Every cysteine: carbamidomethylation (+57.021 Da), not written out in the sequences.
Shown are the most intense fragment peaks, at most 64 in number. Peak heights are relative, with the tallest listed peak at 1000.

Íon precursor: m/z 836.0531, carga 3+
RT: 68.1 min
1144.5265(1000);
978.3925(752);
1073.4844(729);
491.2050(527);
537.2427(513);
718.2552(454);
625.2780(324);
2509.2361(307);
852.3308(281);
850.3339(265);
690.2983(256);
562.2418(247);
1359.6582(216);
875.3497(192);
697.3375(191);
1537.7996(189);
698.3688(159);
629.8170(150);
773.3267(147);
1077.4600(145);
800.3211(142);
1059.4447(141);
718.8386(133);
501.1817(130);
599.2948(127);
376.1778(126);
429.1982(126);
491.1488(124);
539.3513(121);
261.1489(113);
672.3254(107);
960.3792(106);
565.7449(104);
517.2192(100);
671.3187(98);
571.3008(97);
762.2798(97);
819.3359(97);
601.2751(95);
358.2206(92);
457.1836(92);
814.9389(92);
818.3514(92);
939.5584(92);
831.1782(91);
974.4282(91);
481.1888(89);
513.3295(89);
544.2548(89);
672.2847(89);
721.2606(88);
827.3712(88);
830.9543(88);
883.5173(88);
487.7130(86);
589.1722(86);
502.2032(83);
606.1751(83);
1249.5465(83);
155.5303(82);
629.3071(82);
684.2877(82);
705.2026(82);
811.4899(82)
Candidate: GCSADDIVGVVAITAVQCQADDNK
Est. probability: 99%
Theoretical neutral mass: 2505.1476 Da | Bonds covered: 15 of 23 | Stretches of unproven order: G1-D5, I7-G9, T14-A15, N23-K24
Assigned peaks: 261.1489 = y2, 376.1778 = y3, 481.1888 = y8-NH3²⁺, 491.1488 = b5, 491.2050 = y4, 562.2418 = y5, 565.7449 = y10-H2O²⁺, 606.1751 = b6, 625.2780 = y11²⁺, 672.2847 = y6-H2O, 690.2983 = y6, 800.3211 = b8-H2O, 850.3339 = y7, 875.3497 = b9, 960.3792 = y8-H2O, 974.4282 = b10, 978.3925 = y8, 1059.4447 = y9-H2O, 1073.4844 = b11, 1077.4600 = y9, 1144.5265 = b12, 1249.5465 = y11

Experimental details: Protease used: trypsin.